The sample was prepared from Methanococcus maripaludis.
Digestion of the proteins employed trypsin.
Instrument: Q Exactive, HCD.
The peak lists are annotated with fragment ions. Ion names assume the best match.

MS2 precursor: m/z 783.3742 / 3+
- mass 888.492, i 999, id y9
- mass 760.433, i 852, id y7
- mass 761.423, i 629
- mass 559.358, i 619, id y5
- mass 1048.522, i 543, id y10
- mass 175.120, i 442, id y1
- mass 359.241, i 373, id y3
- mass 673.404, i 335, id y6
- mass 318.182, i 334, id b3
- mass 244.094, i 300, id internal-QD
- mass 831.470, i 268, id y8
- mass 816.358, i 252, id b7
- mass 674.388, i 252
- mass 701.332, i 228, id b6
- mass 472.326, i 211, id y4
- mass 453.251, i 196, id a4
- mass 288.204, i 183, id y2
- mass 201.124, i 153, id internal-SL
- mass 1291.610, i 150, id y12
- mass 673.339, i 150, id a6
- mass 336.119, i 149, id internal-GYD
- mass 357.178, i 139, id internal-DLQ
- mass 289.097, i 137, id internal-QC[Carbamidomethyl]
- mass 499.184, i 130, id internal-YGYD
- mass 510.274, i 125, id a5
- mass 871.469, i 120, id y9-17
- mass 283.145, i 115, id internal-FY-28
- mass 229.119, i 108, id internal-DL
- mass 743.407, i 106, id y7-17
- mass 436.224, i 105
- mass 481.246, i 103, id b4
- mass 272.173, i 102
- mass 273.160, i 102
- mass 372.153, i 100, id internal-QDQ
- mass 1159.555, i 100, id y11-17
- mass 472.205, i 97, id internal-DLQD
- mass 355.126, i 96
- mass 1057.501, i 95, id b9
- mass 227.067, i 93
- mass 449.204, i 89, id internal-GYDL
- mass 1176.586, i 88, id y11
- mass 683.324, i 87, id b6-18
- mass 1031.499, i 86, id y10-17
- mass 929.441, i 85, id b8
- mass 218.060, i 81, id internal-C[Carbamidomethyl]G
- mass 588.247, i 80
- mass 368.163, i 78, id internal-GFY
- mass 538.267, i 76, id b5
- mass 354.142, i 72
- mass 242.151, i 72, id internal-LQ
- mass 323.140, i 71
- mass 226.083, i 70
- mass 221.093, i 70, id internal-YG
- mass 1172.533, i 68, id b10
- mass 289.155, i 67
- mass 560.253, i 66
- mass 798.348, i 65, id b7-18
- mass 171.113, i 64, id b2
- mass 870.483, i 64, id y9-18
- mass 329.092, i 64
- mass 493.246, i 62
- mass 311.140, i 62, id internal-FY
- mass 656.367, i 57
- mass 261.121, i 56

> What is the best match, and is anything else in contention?
LGFYGYDLQDQC[Carbamidomethyl]GASNSLAIR 0.99

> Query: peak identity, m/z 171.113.
The peak at m/z 171.113 comes from b2, that is, the first 2 residues (LG), charge 1+.

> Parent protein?
Methyl-coenzyme M reductase subunit alpha (HNP86_000167, A0A7J9NQV7), residues 444 to 464; number of other genes with the same peptide: 5.

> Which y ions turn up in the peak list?
y1, y2, y3, y4, y5, y6, y7, y8, y9, y10, y11 and y12.